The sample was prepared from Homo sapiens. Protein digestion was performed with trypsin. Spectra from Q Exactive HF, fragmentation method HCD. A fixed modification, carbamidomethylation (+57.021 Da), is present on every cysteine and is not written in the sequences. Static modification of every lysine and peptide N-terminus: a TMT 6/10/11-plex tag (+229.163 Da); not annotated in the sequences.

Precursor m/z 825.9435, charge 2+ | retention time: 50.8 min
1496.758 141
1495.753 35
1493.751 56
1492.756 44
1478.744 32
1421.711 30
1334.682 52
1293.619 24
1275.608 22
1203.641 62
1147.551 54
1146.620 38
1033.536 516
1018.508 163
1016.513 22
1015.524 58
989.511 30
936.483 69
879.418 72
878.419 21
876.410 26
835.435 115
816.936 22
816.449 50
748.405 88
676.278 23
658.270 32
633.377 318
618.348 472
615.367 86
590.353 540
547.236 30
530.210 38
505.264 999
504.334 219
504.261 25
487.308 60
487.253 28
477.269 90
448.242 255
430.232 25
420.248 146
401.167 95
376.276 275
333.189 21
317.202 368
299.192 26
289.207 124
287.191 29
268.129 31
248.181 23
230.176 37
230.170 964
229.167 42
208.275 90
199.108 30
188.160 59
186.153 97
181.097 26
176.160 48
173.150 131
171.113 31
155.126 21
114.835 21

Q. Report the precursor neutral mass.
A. Result 1649.872 Da; calc: (m/z − 1.00728) × 2.

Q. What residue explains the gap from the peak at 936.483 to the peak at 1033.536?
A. The gap amounts to 97.053; the matching residue is proline (P) at residue mass 97.053.

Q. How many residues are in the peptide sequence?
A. Residue count: 11.

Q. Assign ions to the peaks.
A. y1 +K (376.276), y2 +Q (504.334), y3 +E (633.377), y4 +D (748.405), y5 +S (835.435), y6 +T (936.483), y7 +P (1033.536), y8 +L (1146.620), y9 +G (1203.641), y10 +M (1334.682), b1 +S (317.202), b2 +M (448.242), b3 +G (505.264), b4 +L (618.348), b6 +PT (816.449), b8 +SD (1018.508), b9 +E (1147.551), b10 +Q (1275.608), y2-NH3 (487.308), y3-H2O (615.367), y7-H2O (1015.524), y7-NH3 (1016.513), b2-H2O (430.232), b3-H2O (487.253), a1 (289.207), a2 (420.248), a3 (477.269), a4 (590.353), p-H2O(2+) (816.936), int(GL) (171.113), int(PT-H2O) (181.097), int(PT) (199.108), int(PTSD) (401.167), int(PTSDE) (530.210), int(PTSDEQ) (658.270), intact tag (230.170)

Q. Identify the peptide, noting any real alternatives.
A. SMGLPTSDEQK
How sure: secure, 99%

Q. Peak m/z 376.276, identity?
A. m/z 376.276 = y1; the last residue (K), charge 1+.